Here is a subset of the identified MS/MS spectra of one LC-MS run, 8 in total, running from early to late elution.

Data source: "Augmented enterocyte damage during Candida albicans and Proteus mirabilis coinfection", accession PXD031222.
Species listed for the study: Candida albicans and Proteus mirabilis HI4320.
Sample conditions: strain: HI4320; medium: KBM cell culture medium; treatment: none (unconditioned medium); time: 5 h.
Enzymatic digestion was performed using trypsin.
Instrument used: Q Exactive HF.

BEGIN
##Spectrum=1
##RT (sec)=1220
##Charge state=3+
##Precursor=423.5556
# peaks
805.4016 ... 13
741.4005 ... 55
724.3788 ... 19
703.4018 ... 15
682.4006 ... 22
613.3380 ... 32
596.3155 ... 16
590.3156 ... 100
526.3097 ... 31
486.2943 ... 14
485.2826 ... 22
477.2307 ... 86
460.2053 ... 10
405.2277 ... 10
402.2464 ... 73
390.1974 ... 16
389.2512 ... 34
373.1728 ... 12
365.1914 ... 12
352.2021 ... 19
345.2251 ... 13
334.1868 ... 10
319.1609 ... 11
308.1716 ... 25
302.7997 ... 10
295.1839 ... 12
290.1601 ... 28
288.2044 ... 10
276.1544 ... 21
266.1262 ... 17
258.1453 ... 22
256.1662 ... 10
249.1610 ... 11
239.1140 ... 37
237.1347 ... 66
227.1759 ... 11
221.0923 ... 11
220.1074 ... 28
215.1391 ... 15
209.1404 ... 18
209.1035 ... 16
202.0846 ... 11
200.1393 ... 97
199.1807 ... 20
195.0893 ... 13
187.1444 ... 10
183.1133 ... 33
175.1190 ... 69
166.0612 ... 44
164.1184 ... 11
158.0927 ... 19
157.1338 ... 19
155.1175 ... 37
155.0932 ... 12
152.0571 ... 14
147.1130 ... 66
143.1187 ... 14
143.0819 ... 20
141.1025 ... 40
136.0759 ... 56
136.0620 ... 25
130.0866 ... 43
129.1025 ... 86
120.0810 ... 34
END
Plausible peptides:
  NIVHQQM[Oxidation]GGLR | confident, 99%
Backbone bonds with an ion: 5 of 10
Peak identities: 175.1190 = y(1), 288.2044 = y(2), 345.2251 = y(3), 402.2464 = y(4), 805.4016 = y(7), 158.0927 = y(1)-NH3, 485.2826 = y(5)-CH4SO, 741.4005 = y(7)-CH4SO, 200.1393 = a(2)

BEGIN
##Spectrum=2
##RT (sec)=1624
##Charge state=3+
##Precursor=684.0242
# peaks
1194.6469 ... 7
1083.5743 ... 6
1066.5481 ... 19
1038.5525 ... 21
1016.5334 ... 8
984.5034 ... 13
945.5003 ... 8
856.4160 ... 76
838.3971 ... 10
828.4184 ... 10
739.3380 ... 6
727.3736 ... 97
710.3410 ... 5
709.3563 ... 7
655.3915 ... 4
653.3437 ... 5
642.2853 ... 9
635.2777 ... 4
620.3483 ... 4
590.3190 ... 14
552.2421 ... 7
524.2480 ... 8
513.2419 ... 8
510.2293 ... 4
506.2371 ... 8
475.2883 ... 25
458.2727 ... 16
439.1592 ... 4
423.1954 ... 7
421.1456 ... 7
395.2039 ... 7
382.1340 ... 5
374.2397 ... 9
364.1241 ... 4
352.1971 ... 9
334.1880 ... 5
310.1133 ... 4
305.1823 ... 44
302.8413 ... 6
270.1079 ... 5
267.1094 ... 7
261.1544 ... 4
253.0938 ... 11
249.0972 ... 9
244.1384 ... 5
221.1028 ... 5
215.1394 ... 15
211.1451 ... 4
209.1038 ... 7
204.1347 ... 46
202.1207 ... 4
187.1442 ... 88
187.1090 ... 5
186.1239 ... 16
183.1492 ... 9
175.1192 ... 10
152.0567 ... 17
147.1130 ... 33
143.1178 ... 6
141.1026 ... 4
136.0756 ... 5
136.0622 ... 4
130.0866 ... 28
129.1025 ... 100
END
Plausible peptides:
  TISRPGDEPLKEHDGITGK | confident, 99%
Backbone bonds with an ion: 11 of 18
Peak identities: 147.1130 = y(1), 204.1347 = y(2), 305.1823 = y(3), 475.2883 = y(5), 590.3190 = y(6), 984.5034 = y(9), 215.1394 = b(2), 458.2727 = b(4), 727.3736 = b(7), 856.4160 = b(8), 1066.5481 = b(10), 1194.6469 = b(11), 129.1025 = y(1)-H2O, 130.0866 = y(1)-NH3, 186.1239 = y(2)-H2O, 187.1090 = y(2)-NH3, 710.3410 = b(7)-NH3, 653.3437 = b(12)-H2O 2+, 187.1442 = a(2), 828.4184 = a(8), 1038.5525 = a(10), 183.1492 = internal-PL-CO, 211.1451 = internal-PL, 244.1384 = internal-SR, 249.0972 = internal-EH-H2O, 253.0938 = internal-HD, 267.1094 = internal-EH, 270.1079 = internal-PGD, 310.1133 = internal-HDG, 364.1241 = internal-EHD-H2O, 382.1340 = internal-EHD, 395.2039 = internal-KEH, 439.1592 = internal-EHDG, 510.2293 = internal-KEHD

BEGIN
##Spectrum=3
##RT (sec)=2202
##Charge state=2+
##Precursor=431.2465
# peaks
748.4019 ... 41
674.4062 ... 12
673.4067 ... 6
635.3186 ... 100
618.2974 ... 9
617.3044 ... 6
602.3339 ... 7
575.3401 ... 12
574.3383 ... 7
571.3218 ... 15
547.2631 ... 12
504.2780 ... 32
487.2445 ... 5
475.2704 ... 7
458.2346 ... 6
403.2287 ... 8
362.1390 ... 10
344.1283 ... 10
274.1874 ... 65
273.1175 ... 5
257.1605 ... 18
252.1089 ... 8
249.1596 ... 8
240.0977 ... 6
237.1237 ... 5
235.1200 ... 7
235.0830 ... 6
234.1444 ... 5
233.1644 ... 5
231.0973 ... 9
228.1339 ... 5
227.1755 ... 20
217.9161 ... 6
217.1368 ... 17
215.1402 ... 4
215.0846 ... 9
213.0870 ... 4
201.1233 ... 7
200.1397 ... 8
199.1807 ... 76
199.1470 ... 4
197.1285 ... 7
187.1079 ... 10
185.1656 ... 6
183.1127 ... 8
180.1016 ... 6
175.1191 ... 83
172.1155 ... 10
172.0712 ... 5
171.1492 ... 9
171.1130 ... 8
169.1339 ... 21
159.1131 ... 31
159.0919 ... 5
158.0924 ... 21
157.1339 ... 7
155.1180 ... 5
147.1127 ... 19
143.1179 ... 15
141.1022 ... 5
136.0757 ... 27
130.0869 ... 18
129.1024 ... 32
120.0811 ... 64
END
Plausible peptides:
  ILMTEVR | confident, 99%
Backbone bonds with an ion: 6 of 6
Peak identities: 175.1191 = y(1), 274.1874 = y(2), 403.2287 = y(3), 504.2780 = y(4), 635.3186 = y(5), 748.4019 = y(6), 227.1755 = b(2), 158.0924 = y(1)-NH3, 257.1605 = y(2)-NH3, 617.3044 = y(5)-H2O, 618.2974 = y(5)-NH3, 199.1807 = a(2), 213.0870 = internal-TE-H2O, 231.0973 = internal-TE, 344.1283 = internal-MTE-H2O, 362.1390 = internal-MTE

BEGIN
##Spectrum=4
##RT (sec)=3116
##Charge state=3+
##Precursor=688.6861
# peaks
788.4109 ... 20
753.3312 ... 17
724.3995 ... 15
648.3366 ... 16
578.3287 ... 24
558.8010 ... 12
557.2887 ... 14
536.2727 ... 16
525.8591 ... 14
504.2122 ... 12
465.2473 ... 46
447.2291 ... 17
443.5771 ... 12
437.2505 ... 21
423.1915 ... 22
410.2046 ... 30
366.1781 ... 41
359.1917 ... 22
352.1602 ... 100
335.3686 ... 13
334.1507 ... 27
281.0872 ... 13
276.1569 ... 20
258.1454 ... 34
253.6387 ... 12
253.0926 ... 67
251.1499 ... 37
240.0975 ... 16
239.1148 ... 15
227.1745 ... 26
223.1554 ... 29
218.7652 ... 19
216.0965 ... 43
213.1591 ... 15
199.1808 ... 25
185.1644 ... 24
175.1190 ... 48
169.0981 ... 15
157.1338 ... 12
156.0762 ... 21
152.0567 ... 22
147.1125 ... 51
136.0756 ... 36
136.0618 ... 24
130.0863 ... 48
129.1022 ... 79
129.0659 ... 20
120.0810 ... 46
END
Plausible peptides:
  VDHLIVIDHQQTEIM[Oxidation]EK | fairly confident, 90%
Backbone bonds with an ion: 7 of 16
Peak identities: 147.1125 = y(1), 276.1569 = y(2), 423.1915 = y(3), 536.2727 = y(4), 352.1602 = b(3), 465.2473 = b(4), 578.3287 = b(5), 129.1022 = y(1)-H2O, 130.0863 = y(1)-NH3, 258.1454 = y(2)-H2O, 359.1917 = y(3)-CH4SO, 334.1507 = b(3)-H2O, 447.2291 = b(4)-H2O, 437.2505 = a(4), 366.1781 = internal-DHL

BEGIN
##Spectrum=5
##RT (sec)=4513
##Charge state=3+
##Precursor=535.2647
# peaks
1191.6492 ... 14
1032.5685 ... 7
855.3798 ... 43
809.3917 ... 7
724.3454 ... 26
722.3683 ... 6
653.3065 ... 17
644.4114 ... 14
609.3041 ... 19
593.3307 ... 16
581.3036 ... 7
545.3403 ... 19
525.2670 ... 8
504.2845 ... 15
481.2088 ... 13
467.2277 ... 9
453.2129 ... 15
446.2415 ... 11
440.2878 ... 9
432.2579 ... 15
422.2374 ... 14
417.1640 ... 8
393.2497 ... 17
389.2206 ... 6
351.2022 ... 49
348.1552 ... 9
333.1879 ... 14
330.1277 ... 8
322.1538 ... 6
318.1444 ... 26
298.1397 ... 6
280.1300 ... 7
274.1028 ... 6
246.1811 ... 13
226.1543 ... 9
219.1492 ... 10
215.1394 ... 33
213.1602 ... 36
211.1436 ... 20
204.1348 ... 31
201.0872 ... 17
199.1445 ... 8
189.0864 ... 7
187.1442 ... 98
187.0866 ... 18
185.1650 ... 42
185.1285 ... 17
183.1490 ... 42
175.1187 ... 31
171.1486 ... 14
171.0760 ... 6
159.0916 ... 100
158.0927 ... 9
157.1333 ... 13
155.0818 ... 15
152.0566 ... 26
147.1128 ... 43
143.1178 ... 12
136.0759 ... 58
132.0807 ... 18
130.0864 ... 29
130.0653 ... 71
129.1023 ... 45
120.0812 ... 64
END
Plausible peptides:
  KPGYYWSEAEFVK | confident, 99%
Backbone bonds with an ion: 9 of 12
Peak identities: 147.1128 = y(1), 246.1811 = y(2), 393.2497 = y(3), 593.3307 = y(5), 722.3683 = y(6), 809.3917 = y(7), 226.1543 = b(2), 446.2415 = b(4), 609.3041 = b(5), 129.1023 = y(1)-H2O, 130.0864 = y(1)-NH3, 504.2845 = y(4)-H2O, 318.1444 = internal-PGY, 330.1277 = internal-EAE, 348.1552 = internal-AEF, 417.1640 = internal-SEAE, 481.2088 = internal-PGYY, 120.0812 = F immonium, 136.0759 = Y immonium, 159.0916 = W immonium

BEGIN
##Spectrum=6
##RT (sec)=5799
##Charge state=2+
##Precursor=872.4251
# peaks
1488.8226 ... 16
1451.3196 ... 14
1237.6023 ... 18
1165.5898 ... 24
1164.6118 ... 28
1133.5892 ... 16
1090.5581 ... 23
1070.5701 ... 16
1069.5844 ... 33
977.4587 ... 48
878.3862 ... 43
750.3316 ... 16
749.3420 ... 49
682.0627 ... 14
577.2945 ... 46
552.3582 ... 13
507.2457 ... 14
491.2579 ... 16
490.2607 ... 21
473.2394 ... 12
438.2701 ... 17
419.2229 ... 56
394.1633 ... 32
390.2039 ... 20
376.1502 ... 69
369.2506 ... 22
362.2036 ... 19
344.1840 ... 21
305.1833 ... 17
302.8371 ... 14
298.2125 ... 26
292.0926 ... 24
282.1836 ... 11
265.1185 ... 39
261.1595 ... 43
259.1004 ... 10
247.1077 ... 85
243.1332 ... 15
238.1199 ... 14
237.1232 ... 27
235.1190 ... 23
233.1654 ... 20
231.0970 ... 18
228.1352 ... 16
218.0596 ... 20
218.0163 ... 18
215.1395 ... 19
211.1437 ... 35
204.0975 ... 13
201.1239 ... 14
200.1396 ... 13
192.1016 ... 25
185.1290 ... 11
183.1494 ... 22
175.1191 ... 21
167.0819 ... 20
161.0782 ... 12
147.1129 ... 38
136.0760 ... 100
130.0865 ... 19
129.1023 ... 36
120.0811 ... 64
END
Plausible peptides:
  YTELFLVEGDSAGGSAK | confident, 99%
Backbone bonds with an ion: 12 of 16
Peak identities: 147.1129 = y(1), 305.1833 = y(3), 362.2036 = y(4), 419.2229 = y(5), 490.2607 = y(6), 577.2945 = y(7), 749.3420 = y(9), 878.3862 = y(10), 977.4587 = y(11), 1237.6023 = y(13), 265.1185 = b(2), 394.1633 = b(3), 507.2457 = b(4), 129.1023 = y(1)-H2O, 130.0865 = y(1)-NH3, 200.1396 = y(2)-H2O, 201.1239 = y(2)-NH3, 473.2394 = y(6)-NH3, 247.1077 = b(2)-H2O, 376.1502 = b(3)-H2O, 237.1232 = a(2), 215.1395 = internal-EL-CO, 231.0970 = internal-TE, 233.1654 = internal-LF-CO, 243.1332 = internal-EL, 261.1595 = internal-LF, 344.1840 = internal-TEL, 390.2039 = internal-ELF, 120.0811 = F immonium, 136.0760 = Y immonium

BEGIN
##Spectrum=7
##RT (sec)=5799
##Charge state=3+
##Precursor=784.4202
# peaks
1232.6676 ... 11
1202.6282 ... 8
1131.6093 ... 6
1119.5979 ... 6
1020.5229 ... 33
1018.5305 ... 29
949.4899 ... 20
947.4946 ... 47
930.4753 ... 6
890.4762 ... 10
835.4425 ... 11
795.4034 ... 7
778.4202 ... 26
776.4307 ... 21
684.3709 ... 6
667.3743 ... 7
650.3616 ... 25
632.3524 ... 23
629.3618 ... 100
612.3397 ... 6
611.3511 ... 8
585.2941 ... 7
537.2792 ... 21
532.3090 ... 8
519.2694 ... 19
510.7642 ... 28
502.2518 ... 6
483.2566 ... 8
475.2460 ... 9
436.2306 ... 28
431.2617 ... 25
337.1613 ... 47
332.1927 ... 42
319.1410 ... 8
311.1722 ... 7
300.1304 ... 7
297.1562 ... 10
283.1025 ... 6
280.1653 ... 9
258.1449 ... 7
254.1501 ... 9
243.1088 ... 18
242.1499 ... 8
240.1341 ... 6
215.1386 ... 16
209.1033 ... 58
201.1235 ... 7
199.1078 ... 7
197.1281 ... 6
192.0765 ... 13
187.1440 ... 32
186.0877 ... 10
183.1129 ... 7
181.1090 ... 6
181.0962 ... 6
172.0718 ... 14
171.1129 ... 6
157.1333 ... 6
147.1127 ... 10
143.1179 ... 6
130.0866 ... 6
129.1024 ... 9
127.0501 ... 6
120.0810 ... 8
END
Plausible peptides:
  AHQVTLQGNAVTLAGNFPTVGQK | confident, 99%
Backbone bonds with an ion: 20 of 22
Peak identities: 147.1127 = y(1), 332.1927 = y(3), 431.2617 = y(4), 532.3090 = y(5), 629.3618 = y(6), 776.4307 = y(7), 890.4762 = y(8), 947.4946 = y(9), 1018.5305 = y(10), 1131.6093 = y(11), 1232.6676 = y(12), 209.1033 = b(2), 337.1613 = b(3), 436.2306 = b(4), 537.2792 = b(5), 650.3616 = b(6), 778.4202 = b(7), 835.4425 = b(8), 949.4899 = b(9), 475.2460 = b(9) 2+, 1020.5229 = b(10), 510.7642 = b(10) 2+, 1119.5979 = b(11), 129.1024 = y(1)-H2O, 130.0866 = y(1)-NH3, 258.1449 = y(2)-NH3, 611.3511 = y(6)-H2O, 612.3397 = y(6)-NH3, 930.4753 = y(9)-NH3, 519.2694 = b(5)-H2O, 632.3524 = b(6)-H2O, 502.2518 = b(10)-NH3 2+, 1202.6282 = b(12)-H2O, 181.1090 = a(2), 143.1179 = internal-AV-CO, 171.1129 = internal-AV, 172.0718 = internal-GN, 181.0962 = internal-PT-H2O, 183.1129 = internal-VT-H2O, 186.0877 = internal-QG, 187.1440 = internal-TL-CO, 197.1281 = internal-TL-H2O, 199.1078 = internal-PT, 201.1235 = internal-VT, 215.1386 = internal-TL, 242.1499 = internal-LQ, 243.1088 = internal-GNA, 300.1304 = internal-QGN, 319.1410 = internal-GNF, 483.2566 = internal-PTVGQ, 120.0810 = F immonium

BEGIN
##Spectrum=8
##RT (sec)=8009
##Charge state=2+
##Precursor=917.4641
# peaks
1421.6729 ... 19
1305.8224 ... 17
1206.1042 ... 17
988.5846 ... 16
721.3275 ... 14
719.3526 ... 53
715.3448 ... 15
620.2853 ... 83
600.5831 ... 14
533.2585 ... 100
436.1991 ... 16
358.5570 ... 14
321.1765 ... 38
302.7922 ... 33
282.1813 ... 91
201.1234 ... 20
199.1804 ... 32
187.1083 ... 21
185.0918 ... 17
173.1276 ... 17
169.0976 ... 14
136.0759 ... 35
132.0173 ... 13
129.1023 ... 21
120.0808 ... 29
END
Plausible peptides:
  VSLISSNDWIVSPDSSK | fairly confident, 90%
Backbone bonds with an ion: 7 of 16
Peak identities: 321.1765 = y(3), 436.1991 = y(4), 533.2585 = y(5), 620.2853 = y(6), 719.3526 = y(7), 1421.6729 = y(13), 187.1083 = b(2), 129.1023 = y(1)-H2O, 169.0976 = b(2)-H2O, 282.1813 = b(3)-H2O, 173.1276 = internal-SL-CO, 185.0918 = internal-SP, 201.1234 = internal-SL